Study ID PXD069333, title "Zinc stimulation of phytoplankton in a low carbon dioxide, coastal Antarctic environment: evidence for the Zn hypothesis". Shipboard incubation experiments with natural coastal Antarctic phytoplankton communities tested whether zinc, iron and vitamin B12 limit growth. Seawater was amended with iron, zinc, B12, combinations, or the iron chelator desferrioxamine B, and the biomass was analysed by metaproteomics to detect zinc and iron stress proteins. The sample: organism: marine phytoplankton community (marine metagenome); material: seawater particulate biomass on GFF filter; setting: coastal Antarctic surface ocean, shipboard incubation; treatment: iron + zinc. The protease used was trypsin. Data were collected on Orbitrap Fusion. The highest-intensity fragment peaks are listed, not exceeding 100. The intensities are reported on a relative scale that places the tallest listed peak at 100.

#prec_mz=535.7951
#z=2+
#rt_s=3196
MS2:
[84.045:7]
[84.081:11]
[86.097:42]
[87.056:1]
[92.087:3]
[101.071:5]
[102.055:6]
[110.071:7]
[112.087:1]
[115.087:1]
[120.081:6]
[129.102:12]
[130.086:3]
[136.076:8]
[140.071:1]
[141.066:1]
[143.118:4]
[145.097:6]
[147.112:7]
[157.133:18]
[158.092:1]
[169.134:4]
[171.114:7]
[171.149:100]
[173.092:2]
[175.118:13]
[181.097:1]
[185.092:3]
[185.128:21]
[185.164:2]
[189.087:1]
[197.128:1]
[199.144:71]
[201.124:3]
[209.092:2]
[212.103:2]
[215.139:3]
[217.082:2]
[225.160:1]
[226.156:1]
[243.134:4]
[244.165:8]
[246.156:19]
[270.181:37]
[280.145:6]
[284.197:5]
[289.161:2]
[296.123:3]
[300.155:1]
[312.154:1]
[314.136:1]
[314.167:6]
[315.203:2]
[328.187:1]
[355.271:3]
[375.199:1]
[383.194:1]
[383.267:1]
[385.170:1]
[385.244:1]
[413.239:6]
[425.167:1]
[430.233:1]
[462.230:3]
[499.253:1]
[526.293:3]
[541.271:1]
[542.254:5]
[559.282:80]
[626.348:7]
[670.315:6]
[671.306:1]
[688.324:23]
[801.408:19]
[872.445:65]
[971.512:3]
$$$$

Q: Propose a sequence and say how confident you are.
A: VVALEPSEAR
Est. probability: 0.99

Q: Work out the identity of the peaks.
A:
84.05	imm. E-H2O
86.10	imm. L/I
102.06	imm. E
112.09	imm. R-NH3
143.12	int. VA-CO
157.13	int. AL-CO
158.09	y(1)-NH3
171.11	int. VA
171.15	a(2)
175.12	y(1)
185.09	int. PS
185.13	int. AL
189.09	int. SE-CO
199.14	b(2)
215.14	int. LE-CO
217.08	int. SE
243.13	int. LE
246.16	y(2)
270.18	b(3)
280.15	y(5)++
284.20	int. VAL
296.12	int. EPS-H2O
314.14	int. EPS
355.27	a(4)
375.20	y(3)
383.27	b(4)
385.17	int. PSEA
413.24	int. VALE
462.23	y(4)
541.27	y(5)-H2O
542.25	y(5)-NH3
559.28	y(5)
670.32	y(6)-H2O
688.32	y(6)
801.41	y(7)
872.45	y(8)
971.51	y(9)

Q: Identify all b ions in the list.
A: b2, b3 and b4.

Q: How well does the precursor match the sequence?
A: The calculated m/z equals 535.7957; accordingly, the error equals -1.1 ppm.